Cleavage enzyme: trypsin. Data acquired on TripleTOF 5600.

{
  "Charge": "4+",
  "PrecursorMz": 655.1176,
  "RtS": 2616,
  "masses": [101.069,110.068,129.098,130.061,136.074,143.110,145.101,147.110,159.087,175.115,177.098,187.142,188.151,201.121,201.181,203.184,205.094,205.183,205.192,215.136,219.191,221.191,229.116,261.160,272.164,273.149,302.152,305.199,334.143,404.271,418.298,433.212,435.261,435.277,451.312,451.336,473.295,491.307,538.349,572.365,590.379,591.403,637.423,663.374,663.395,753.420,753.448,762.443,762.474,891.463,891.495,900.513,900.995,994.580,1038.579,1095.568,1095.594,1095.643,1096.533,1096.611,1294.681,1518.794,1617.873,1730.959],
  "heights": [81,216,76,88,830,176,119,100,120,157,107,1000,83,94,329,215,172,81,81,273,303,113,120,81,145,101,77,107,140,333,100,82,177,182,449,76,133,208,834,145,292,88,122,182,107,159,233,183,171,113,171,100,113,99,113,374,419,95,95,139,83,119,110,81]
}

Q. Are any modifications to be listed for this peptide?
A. Yes, record an iTRAQ 8-plex tag on the N-terminus and an iTRAQ 8-plex tag on K17.

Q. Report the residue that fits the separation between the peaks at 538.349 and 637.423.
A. Gap 99.074: valine (V), residue mass 99.068.

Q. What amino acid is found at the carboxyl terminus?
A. Residue: lysine (K).

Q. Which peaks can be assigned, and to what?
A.
451.312	y1
538.349	y2
637.423	y3
491.307	b2
590.379	b3
753.448	b4
994.580	b6
1518.794	b10
1617.873	b11
1730.959	b12
435.261	y5-H2O(2+)
473.295	b2-H2O
572.365	b3-H2O
900.995	b13-NH3(2+)
110.068	H immonium
136.074	Y immonium

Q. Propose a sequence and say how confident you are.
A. (itraq8)-VSVYLQNWSHVLSYVSK(itraq8)
Assignment confidence: 0.99

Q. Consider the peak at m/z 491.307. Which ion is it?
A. The ion b2 gives the peak at m/z 491.307; it corresponds to the first 2 residues (VS), charge 1+.